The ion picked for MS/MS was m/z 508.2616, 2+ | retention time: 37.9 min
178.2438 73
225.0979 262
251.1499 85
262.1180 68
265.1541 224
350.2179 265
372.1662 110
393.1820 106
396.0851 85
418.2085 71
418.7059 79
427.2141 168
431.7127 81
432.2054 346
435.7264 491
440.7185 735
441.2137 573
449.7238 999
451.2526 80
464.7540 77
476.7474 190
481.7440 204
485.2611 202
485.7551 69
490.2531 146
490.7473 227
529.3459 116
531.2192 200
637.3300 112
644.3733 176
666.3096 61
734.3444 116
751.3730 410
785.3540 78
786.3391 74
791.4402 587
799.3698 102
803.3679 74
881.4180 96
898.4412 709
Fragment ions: 251.1499 is int. LH, 262.1180 is int. NF, 265.1541 is y2, 350.2179 is b3, 393.1820 is y7-H2O++, 440.7185 is b8-H2O++, 441.2137 is b8-NH3++, 449.7238 is b8++, 637.3300 is b6, 666.3096 is y6, 734.3444 is b7-NH3, 751.3730 is b7, 785.3540 is y7-H2O, 786.3391 is y7-NH3, 803.3679 is y7, 881.4180 is b8-NH3, 898.4412 is b8
Candidate sequences:
1. VLHEGTNFV	0.99
PTMs: none
Formula: C46H70N12O14
Calculated monoisotopic mass: 1014.5134 Da
Error: -4.7 ppm
Bonds covered: 5 of 8
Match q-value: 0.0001
Source protein: Scaffold protein ILK (ILK, Q13418)
Residues: 280-288
Neutral mass: 1014.509 Da

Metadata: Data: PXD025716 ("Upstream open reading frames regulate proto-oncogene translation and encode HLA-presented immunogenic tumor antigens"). The sample originates from Homo sapiens. Sample details: material: CD34-enriched hematopoietic progenitor cells from mobilized blood; clinical group: benign (no hematological malignancy); extract: HLA class I peptides (W6/32 immunoaffinity); method: nano-LC-MS/MS, Orbitrap Fusion Lumos, CID, positive. Undigested sample; no protease applied. Tandem mass spectra were obtained by CID.